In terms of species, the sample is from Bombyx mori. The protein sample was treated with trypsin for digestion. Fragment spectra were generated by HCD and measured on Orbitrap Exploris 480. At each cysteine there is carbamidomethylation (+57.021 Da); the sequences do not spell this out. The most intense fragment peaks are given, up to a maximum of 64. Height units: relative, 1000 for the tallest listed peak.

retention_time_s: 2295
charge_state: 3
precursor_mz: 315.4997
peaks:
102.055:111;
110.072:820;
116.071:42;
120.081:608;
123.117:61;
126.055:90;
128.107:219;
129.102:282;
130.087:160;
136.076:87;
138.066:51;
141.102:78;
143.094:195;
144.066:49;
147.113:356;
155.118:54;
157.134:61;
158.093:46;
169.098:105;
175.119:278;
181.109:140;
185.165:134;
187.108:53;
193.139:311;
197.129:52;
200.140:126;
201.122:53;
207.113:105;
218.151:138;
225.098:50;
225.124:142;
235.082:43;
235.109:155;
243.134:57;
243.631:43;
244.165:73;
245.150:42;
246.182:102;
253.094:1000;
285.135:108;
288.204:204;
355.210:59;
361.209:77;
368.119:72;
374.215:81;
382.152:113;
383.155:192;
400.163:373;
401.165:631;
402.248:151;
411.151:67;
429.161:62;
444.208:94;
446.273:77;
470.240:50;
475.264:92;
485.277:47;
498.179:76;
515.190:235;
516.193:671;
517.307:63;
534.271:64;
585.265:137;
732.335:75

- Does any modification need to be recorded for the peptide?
  Nope.

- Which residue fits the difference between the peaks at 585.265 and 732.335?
  Observed difference: 147.070. Matching residue: phenylalanine (F). Residue mass: 147.068.

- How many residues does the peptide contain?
  A total of 8 residues.

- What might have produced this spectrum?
  1. VIFDDHAK: almost certain, 99%

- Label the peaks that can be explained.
  147.11 -> y1 +K | 218.15 -> y2 +A | 355.21 -> y3 +H | 470.24 -> y4 +D | 585.27 -> y5 +D | 732.34 -> y6 +F | 475.26 -> b4 | 129.10 -> y1-18 | 130.09 -> y1-17 | 200.14 -> y2-18 | 201.12 -> y2-17 | 185.17 -> a2 | 368.12 -> DDH internal | 515.19 -> FDDH internal | 110.07 -> H immonium | 120.08 -> F immonium

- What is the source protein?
  GH18 domain-containing protein (101737108, A0A8R1WHE8), residues 343 to 350.

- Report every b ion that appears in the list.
  b4.

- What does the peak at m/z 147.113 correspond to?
  m/z 147.113 corresponds to y1, i.e. the last residue (K), charge 1+.

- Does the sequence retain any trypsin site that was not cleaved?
  No.